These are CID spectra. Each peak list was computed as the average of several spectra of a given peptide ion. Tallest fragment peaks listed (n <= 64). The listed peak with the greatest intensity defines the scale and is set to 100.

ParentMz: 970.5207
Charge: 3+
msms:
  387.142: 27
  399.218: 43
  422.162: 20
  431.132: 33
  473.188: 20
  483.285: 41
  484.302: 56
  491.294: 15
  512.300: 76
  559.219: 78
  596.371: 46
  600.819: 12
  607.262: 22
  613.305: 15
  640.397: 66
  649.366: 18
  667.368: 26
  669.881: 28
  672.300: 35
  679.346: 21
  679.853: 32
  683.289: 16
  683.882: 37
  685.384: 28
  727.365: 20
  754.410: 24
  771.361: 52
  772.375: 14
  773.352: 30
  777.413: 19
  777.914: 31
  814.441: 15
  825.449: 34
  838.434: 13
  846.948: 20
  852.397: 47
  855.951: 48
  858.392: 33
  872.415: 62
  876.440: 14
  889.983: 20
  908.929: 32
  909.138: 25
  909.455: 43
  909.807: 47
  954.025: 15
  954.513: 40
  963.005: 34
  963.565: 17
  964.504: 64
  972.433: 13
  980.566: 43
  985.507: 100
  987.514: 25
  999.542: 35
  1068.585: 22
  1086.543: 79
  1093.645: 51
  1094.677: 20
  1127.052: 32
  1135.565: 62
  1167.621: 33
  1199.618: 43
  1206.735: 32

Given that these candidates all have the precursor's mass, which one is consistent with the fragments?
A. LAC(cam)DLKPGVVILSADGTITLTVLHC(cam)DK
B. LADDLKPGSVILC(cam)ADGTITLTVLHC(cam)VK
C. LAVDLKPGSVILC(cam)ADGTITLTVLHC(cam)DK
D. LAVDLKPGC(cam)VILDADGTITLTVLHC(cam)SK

LAVDLKPGSVILC(cam)ADGTITLTVLHC(cam)DK, candidate C.

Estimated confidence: confident, 99%
Ions assigned:
b4: 399.218
y3: 422.162
a5: 484.302
b5: 512.300
y4: 559.219
b6: 640.397
y5: 672.300
y12++: 679.346
y12++ isotope: 679.853
b13++: 683.882
y6: 771.361
y14++: 772.375
b17-H2O++: 846.948
y15++: 852.397
b17++: 855.951
y7: 872.415
y16++: 908.929
y25+++: 909.138
b19-H2O++: 954.025
b19-NH3++: 954.513
b19++: 963.005
parent-H2O+++: 964.504
b10: 980.566
y8: 985.507
y9: 1086.543
b11: 1093.645
y21-NH3++: 1127.052
y21++: 1135.565
b23-NH3++: 1167.621
y10: 1199.618
b12: 1206.735